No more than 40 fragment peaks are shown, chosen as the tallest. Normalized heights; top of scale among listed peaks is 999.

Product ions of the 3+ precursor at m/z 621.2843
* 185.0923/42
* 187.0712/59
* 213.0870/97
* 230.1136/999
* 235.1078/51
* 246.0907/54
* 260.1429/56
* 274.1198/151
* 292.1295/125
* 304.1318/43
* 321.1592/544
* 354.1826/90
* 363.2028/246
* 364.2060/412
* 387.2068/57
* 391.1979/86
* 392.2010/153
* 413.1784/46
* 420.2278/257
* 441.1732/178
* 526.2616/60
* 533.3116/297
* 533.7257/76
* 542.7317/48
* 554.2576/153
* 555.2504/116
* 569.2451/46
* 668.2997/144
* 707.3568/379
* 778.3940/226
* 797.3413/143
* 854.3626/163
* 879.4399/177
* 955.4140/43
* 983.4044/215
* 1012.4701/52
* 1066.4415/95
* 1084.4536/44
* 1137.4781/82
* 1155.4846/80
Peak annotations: 707.36 [y5] | 354.18 [y5 2+] | 778.39 [y6] | 879.44 [y7] | 441.17 [b4] | 554.26 [b5] | 668.30 [b6] | 797.34 [b7] | 854.36 [b8] | 983.40 [b9] | 1084.45 [b10] | 542.73 [b10 2+] | 1155.48 [b11] | 1066.44 [b10-H2O] | 533.73 [b10-H2O 2+] | 1137.48 [b11-H2O] | 569.25 [b11-H2O 2+] | 413.18 [a4] | 526.26 [a5] | 955.41 [a9]
Assignment: SSEHINEGETAM[Carbamidomethyl]LVC[Carbamidomethyl]K
Match confidence: moderate, 70%
Other candidates: something unlisted, very weak, 30%

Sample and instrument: In terms of species, the sample is from Homo sapiens. The digest was prepared with trypsin. Setup: Orbitrap Fusion Lumos, HCD.